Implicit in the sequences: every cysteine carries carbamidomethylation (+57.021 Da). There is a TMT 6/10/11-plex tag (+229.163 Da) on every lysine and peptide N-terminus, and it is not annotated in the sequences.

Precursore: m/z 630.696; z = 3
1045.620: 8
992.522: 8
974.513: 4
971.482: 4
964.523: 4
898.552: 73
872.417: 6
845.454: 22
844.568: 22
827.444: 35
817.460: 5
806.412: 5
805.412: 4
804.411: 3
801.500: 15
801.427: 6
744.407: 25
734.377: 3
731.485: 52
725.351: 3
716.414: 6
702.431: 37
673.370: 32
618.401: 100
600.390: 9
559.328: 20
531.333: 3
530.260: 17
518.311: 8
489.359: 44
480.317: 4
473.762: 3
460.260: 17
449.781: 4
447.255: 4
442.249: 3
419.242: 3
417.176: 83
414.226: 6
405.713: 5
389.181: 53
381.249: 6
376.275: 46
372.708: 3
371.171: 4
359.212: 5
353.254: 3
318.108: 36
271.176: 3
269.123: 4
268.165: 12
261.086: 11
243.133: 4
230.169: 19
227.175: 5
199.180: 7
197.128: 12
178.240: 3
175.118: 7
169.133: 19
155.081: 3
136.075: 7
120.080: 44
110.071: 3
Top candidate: ETVNATFPVAIVMLR, probability 0.99
Formula: C83[13C]4H145N20[15N]O23S
Calculated mass: 1889.0647 Da
Intensity explained: 42%
Species: Felis catus
Order taken from the database: A10-I11, M13-L14
Labelled peaks: immonium F 120.080 | y(1) 175.118 | cleaved tag 230.169 | internal PVA 268.165 | y(2)-NH3 271.176 | b(1) 359.212 | internal PVAI 381.249 | y(3) 419.242 | b(2)-H2O 442.249 | y(8)²⁺ 449.781 | b(2) 460.260 | internal PVAIV 480.317 | y(4) 518.311 | a(3) 531.333 | b(3) 559.328 | b(4) 673.370 | y(6) 702.431 | a(5) 716.414 | b(5) 744.407 | y(7) 801.500 | a(6) 817.460 | b(6)-H2O 827.444 | b(6) 845.454 | y(8) 898.552 | a(7) 964.523 | b(7)-H2O 974.513 | b(7) 992.522 | y(9) 1045.620

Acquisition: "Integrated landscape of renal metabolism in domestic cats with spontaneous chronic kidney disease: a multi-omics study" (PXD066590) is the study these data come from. This sample is of Felis catus origin. Experimental condition: material: kidney cortex. Peptides were produced with trypsin as the protease. Analysis was carried out on Orbitrap Fusion Lumos.